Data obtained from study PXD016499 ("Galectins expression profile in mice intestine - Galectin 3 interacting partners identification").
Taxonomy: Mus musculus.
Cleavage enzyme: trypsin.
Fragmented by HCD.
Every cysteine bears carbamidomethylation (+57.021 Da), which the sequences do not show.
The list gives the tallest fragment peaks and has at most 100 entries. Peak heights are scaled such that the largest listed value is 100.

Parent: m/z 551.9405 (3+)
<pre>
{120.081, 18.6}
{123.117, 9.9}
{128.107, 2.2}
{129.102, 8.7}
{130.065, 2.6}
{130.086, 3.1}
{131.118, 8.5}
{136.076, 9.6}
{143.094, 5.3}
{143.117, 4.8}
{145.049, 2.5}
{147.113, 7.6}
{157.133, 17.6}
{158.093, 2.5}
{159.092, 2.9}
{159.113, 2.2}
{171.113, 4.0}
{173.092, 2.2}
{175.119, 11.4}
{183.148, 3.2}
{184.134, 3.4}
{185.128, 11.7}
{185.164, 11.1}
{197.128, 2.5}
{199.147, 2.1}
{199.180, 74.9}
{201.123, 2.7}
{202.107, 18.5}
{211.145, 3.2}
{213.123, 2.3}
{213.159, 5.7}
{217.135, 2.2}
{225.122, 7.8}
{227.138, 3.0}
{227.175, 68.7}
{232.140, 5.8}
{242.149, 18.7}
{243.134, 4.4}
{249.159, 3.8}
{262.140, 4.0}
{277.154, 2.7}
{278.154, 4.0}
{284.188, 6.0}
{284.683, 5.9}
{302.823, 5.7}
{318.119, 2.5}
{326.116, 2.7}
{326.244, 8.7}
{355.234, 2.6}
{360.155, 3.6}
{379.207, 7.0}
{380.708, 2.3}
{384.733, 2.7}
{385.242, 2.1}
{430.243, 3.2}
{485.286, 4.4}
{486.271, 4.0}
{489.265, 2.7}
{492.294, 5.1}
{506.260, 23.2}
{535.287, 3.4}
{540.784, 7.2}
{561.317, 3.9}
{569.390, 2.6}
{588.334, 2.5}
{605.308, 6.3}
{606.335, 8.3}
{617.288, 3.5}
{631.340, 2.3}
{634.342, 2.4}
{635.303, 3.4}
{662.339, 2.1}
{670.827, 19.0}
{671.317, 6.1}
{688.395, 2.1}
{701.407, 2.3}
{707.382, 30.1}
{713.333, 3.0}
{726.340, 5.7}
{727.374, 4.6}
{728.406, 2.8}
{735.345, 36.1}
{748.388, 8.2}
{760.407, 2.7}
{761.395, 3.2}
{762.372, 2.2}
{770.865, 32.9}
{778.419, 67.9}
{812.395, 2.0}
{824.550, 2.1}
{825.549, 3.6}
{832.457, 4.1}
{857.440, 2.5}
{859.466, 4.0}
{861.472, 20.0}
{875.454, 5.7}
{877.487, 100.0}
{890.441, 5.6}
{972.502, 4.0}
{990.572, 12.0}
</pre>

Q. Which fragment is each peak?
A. F immonium = 120.08 | a2 = 157.13 | y1-NH3 = 158.09 | y1 = 175.12 | b2 = 185.13 | y2-NH3 = 318.12 | y8 2+ = 540.78 | y4 = 561.32 | y9 2+ = 605.31 | y10 2+ = 670.83 | y11-H2O 2+ = 726.34 | y11 2+ = 735.35 | y12 2+ = 770.87

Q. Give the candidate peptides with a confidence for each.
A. LAEMETFRDILCR
Confidence in the match: secure
Probable second peptide in the scan: ILVATNLFGR, charge 2, m/z 552.33; its peaks: b2 = 227.18 | y2 = 232.14 | b3 = 326.24 | y3 = 379.21 | y4 = 492.29 | y5 = 606.34 | y6 = 707.38 | y7 = 778.42 | y8 = 877.49 | y9 = 990.57